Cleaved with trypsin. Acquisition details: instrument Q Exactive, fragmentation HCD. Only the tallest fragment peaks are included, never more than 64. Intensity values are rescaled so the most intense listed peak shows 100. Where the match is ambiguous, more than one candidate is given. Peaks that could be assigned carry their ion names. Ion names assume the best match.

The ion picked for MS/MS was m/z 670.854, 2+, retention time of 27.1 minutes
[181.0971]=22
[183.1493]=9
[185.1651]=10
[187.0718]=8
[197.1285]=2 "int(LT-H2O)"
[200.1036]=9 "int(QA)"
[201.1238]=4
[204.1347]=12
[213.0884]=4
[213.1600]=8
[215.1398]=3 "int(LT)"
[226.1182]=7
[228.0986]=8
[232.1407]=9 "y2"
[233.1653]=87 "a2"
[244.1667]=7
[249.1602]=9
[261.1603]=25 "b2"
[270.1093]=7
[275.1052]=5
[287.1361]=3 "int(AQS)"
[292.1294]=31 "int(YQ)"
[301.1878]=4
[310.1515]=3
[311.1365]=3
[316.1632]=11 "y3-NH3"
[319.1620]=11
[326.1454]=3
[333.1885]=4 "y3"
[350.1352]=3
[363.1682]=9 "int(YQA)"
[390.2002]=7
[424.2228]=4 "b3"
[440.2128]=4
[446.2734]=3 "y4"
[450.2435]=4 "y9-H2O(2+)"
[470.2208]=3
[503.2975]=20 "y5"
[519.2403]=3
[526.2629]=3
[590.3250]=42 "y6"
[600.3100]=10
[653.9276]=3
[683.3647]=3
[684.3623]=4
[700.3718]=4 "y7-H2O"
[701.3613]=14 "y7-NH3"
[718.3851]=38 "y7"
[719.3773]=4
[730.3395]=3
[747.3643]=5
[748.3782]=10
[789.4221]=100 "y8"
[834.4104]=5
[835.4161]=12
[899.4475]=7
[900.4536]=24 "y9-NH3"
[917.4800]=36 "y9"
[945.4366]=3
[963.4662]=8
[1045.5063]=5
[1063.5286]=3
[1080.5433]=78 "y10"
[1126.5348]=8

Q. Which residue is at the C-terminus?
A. The residue is arginine (R).

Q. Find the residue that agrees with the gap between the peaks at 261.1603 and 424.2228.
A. Taking the difference yields 163.0625, in agreement with tyrosine (Y), residue mass 163.0633.

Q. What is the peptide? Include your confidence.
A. FIYQAQSGLTGR (90%); else FLYQAQSGLTGR (5%)
The I/L forms fit the peaks equally well.

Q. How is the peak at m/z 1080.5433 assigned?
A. The signal at m/z 1080.5433 corresponds to y10, namely the last 10 residues (YQAQSGLTGR), charge 1+.

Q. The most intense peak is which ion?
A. m/z 789.4221 is y8: the last 8 residues (AQSGLTGR), charge 1+.

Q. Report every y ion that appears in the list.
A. y2, y3, y4, y5, y6, y7, y8, y9 and y10.